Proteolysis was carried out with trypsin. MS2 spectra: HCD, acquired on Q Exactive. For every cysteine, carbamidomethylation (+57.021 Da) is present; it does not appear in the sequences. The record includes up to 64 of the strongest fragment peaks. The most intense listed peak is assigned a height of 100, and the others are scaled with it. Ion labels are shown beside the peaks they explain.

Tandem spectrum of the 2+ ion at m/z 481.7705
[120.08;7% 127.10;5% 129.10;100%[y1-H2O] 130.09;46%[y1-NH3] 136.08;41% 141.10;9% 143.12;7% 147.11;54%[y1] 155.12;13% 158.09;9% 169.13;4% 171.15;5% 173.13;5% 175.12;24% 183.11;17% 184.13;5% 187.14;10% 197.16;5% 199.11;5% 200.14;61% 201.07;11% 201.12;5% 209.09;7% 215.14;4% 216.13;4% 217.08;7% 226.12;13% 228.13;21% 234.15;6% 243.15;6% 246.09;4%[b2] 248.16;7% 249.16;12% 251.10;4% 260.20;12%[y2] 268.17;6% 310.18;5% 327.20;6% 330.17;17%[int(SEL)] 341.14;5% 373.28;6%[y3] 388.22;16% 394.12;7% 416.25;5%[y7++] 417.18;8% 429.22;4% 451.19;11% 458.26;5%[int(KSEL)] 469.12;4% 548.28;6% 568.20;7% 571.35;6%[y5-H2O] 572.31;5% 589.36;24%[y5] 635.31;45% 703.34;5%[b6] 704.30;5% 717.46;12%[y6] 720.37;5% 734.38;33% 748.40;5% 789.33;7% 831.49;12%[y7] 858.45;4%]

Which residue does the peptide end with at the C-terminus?
It is lysine (K).

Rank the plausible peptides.
MNKSELIK (confident, 98%)

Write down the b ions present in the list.
b2 and b6.

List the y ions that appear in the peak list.
y1, y2, y3, y5, y6 and y7.

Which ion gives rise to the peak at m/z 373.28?
Assignment for m/z 373.28: y3, i.e. the last 3 residues (LIK), charge 1+.